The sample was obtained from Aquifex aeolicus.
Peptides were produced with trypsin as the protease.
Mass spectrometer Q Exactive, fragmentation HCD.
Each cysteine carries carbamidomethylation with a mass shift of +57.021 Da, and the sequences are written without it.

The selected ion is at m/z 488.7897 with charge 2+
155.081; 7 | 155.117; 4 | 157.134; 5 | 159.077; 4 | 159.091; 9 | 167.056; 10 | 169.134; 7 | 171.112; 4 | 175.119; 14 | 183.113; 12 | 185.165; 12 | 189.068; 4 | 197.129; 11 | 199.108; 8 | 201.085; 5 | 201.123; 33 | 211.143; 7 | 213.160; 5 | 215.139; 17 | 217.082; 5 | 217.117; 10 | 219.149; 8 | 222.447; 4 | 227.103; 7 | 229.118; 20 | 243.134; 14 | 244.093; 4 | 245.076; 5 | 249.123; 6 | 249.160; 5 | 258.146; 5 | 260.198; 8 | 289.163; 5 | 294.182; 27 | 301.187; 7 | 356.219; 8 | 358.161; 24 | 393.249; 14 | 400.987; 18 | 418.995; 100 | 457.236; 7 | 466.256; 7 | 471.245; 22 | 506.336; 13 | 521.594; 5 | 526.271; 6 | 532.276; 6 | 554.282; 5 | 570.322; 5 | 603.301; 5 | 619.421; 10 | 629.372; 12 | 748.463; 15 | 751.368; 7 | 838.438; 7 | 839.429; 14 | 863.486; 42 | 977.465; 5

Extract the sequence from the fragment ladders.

The precursor ion at m/z 488.7897 carries charge 2+, so its neutral mass is 975.565 Da.

The y series goes from the C-terminus, and its starting value is water plus a proton (19.018):
y2 294.182: +275.164 = maybe F + K; order not shown
y3 393.249: +99.067 = V
y4 506.336: +113.087 = L/I
y5 619.421: +113.085 = L/I
y6 748.463: +129.042 = E
y7 863.486: +115.023 = D
From the final y ion to the whole peptide (MH+): 113.09 = L/I

Starting from a proton (1.007), the b series reads from the N-terminus:
b2 229.118: +228.111 = maybe D + L/I, or E + V, or M + P; order not shown
b3 358.161: +129.043 = E
b4 471.245: +113.084 = L/I

Reading, N- to C-terminus: LDELLV<275.164> (unresolved stretches are given as masses). L is written for L/I.

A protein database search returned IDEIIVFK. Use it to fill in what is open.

The gap of 275.164 is FK, calculated 275.163.
Its calculated mass is 975.564 Da, and the precursor gives 975.565.

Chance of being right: 0.99
Assigned peaks:
m/z 294.182: y2
m/z 393.249: y3
m/z 506.336: y4
m/z 619.421: y5
m/z 748.463: y6
m/z 863.486: y7
m/z 229.118: b2
m/z 358.161: b3
m/z 471.245: b4
m/z 201.123: a2
m/z 356.219: internal EII